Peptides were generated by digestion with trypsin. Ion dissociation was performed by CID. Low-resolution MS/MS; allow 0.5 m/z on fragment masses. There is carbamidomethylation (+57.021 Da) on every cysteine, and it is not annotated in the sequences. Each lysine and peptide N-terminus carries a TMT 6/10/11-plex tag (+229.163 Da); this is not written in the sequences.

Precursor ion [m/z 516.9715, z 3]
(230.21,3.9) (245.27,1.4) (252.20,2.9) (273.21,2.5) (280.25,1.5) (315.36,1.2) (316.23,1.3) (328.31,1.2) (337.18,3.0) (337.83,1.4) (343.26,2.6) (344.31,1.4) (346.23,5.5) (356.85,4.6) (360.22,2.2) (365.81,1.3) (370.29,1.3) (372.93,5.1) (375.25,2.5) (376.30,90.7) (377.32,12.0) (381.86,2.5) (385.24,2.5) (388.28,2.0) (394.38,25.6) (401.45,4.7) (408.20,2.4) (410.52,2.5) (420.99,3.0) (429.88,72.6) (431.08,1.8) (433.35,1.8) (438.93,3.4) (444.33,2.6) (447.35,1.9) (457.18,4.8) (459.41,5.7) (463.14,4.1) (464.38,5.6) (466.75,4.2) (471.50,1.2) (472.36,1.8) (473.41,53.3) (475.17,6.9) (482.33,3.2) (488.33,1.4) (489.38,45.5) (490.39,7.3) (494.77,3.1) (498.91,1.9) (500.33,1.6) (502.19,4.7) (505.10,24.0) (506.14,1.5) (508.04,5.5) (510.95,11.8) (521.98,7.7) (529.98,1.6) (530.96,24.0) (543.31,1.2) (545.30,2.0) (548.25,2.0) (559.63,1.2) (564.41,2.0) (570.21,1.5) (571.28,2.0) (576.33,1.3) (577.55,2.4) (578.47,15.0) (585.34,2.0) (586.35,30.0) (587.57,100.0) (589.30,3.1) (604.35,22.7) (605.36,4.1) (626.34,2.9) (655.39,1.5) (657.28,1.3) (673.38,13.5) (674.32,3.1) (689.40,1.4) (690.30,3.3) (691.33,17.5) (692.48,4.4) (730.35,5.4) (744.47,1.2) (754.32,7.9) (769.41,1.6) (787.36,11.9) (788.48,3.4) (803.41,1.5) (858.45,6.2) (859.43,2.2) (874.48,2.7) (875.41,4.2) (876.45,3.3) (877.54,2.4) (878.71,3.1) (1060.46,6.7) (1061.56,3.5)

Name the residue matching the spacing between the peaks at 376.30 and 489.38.
With a residue mass of 113.08, leucine or isoleucine (L/I) matches the gap of 113.08.

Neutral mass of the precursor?
The expression (m/z − 1.00728) × 3 evaluates to 1547.893 Da.

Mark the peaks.
y1 at 376.30, y1 iso1 at 377.32, b7 2+ at 394.38, b8 2+ at 429.88, b9 2+ or b3 at 473.41, y8 2+ at 482.33, y2 at 489.38, y2 iso1 at 490.39, p-H2O 3+ at 510.95, b10 2+ at 530.96, b11-H2O 2+ at 578.47, b4 at 586.35, b11 2+ at 587.57, y3 at 604.35, y3 iso1 at 605.36, b5 at 673.38, y4 at 691.33, y4 iso1 at 692.48, b6 at 730.35, b7 at 787.36, b7 iso1 at 788.48, b10 at 1060.46, b10 iso1 at 1061.56

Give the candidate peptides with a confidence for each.
SGVISGGASDLK (confident)